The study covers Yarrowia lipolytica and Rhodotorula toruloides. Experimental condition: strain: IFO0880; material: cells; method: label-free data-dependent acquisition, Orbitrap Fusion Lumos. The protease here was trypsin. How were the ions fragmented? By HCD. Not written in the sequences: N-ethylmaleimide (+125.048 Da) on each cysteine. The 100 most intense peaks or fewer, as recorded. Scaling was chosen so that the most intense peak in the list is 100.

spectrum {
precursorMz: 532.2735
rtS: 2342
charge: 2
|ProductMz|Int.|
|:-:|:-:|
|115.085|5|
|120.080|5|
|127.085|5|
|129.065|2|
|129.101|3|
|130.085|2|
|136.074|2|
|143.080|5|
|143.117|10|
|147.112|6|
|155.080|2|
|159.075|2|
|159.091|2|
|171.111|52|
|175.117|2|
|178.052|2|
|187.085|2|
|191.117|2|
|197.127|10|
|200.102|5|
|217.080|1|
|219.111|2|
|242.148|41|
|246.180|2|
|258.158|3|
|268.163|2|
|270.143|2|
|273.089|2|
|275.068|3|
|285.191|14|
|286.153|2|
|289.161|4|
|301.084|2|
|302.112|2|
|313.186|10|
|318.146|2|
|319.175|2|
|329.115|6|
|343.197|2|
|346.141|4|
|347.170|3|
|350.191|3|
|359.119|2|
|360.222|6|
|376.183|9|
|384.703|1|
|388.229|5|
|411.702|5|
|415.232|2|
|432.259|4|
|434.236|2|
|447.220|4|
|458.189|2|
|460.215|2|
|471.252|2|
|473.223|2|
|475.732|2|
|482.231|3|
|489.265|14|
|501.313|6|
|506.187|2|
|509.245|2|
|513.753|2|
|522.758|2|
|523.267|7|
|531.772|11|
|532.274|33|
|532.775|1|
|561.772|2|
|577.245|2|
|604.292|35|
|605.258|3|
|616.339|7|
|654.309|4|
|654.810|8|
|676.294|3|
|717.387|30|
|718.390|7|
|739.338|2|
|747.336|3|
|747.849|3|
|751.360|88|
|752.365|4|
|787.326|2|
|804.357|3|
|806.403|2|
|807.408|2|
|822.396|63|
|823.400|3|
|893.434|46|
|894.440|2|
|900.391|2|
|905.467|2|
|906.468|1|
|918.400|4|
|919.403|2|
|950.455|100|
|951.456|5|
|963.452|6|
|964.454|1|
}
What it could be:
- LGAAFDENVK [0.99]
Elemental formula: C47H74N12O16
Theoretical neutral mass: 1062.5346 Da
Precursor error: -2.0 ppm
Intensity explained: 74%
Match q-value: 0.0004
Residues the ladder does not order: none
Peak annotations:
m/z 115.085: internal AA-CO
m/z 120.080: Imm-F
m/z 129.065: internal GA
m/z 129.101: y1-H2O
m/z 130.085: y1-NH3
m/z 143.080: internal AA
m/z 143.117: a2
m/z 147.112: y1
m/z 171.111: b2
m/z 191.117: internal AF-CO
m/z 200.102: internal GAA
m/z 219.111: internal AF
m/z 242.148: b3
m/z 246.180: y2
m/z 285.191: a4
m/z 313.186: b4
m/z 343.197: y3-NH3
m/z 347.170: internal GAAF
m/z 359.119: internal DEN
m/z 360.222: y3
m/z 376.183: y6++
m/z 411.702: y7++
m/z 447.220: y8++
m/z 458.189: internal DENV
m/z 471.252: y4-H2O
m/z 475.732: y9++
m/z 489.265: y4
m/z 506.187: internal FDEN
m/z 523.267: prec-H2O++
m/z 532.274: prec++
m/z 532.775: prec++ isotope
m/z 604.292: y5
m/z 751.360: y6
m/z 752.365: y6 isotope
m/z 822.396: y7
m/z 823.400: y7 isotope
m/z 893.434: y8
m/z 894.440: y8 isotope
m/z 950.455: y9
m/z 951.456: y9 isotope